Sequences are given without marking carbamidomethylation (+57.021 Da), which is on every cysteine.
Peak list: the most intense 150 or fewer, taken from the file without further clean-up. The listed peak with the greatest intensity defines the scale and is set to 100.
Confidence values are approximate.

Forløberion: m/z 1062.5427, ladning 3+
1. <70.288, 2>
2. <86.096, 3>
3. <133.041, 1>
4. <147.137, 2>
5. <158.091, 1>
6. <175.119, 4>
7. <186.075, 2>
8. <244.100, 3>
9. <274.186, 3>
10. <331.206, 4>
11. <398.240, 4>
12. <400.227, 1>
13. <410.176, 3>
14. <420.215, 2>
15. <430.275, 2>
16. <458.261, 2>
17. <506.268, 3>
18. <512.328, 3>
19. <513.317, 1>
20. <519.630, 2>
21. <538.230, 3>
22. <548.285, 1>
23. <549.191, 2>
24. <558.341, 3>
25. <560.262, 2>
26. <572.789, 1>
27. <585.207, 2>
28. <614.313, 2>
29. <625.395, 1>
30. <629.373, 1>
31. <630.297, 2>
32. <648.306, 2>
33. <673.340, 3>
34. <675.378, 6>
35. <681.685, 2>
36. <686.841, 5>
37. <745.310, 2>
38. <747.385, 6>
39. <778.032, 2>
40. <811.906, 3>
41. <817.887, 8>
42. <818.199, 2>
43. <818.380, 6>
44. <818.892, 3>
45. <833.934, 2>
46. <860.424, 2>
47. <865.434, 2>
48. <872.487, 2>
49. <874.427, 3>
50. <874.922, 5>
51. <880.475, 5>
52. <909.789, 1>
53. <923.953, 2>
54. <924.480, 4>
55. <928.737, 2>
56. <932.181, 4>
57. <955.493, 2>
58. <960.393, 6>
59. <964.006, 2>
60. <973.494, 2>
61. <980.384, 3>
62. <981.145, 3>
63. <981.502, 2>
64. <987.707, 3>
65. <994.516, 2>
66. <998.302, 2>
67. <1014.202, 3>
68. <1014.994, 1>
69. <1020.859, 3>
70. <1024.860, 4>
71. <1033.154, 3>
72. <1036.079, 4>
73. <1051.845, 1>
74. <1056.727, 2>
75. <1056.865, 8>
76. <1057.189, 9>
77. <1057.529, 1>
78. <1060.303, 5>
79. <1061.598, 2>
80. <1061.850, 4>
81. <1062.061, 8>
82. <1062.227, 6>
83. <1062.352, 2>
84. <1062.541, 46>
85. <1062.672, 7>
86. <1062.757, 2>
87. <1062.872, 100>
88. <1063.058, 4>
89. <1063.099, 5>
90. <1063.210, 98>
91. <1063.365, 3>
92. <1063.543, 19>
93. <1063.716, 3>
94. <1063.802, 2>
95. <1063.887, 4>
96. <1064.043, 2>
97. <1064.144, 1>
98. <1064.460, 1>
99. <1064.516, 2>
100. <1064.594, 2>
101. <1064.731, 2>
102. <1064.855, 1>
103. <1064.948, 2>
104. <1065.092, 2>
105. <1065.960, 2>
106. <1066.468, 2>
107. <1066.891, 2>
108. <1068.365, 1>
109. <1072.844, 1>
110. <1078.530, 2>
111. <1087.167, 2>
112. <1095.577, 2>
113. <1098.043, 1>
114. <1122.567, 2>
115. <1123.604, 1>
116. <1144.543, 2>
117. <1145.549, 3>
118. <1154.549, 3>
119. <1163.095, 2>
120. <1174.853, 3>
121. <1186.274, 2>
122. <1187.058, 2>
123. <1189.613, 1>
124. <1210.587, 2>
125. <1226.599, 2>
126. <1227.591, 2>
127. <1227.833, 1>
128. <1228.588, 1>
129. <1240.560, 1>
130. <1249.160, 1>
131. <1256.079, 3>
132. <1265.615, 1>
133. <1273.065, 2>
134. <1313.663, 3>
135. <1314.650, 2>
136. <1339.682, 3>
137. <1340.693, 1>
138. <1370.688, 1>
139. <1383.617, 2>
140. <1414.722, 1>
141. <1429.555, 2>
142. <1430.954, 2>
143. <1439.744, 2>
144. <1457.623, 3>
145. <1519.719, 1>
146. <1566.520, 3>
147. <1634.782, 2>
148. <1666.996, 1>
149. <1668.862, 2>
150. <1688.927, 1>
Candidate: LRELYPDEQDLFDIVLMTNNHAQVGVR
Match probability: 99%
Modified residues: none; Monoisotopic mass: 3184.5975 Da; Bond coverage: 20 of 26; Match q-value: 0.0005; From protein: 5'-nucleotidase, cytosolic IB (NT5C1B, F7AJ59); Position in protein: 361-387
Fragment assignments:
ion	m/z
imm. L/I	86.096
y1-17	158.091
y1	175.119
y2	274.186
y3	331.206
y4	430.275
b4	512.328
y10^2	548.285
y5	558.341
b9^2	572.789
y6	629.373
b10^2	630.297
b5	675.378
b11^2	686.841
b13^2	817.887
y15^2	833.934
b14-18^2	865.434
b14^2	874.427
b14^2 13C	874.922
y8	880.475
b15^2	923.953
y17-17^2	955.493
y17^2	964.006
y9	994.516
precursor-17^3	1056.865
precursor^3	1062.541
precursor^3 13C	1062.872
precursor^3 13C2	1063.210
precursor^3 13C3	1063.543
y10-17	1078.530
y10	1095.577
b9	1144.543
b20^2	1210.587
y11	1226.599
b22^2	1314.650
y12	1339.682
y12 13C	1340.693
b12	1519.719
b13	1634.782

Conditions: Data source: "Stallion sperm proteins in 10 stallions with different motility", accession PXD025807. organism=Equus caballus. Conditions of this sample: material: spermatozoa; method: reversed-phase UHPLC, positive ESI, Q-TOF, auto MS/MS, label-free. Digested with trypsin. The spectra were recorded with CID fragmentation.